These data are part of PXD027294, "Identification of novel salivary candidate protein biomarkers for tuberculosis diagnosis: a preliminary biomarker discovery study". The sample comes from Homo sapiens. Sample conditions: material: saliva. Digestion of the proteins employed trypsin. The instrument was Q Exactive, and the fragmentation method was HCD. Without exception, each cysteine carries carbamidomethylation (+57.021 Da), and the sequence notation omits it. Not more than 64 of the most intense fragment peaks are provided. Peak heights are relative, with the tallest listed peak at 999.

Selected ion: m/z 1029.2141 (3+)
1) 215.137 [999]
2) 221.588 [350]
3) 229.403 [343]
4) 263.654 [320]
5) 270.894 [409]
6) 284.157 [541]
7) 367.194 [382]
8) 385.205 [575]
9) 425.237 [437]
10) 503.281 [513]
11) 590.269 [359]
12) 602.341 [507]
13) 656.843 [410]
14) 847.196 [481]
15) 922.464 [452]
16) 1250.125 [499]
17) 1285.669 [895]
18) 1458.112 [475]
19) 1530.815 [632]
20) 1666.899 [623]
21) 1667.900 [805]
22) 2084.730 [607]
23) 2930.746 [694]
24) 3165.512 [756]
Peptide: unassigned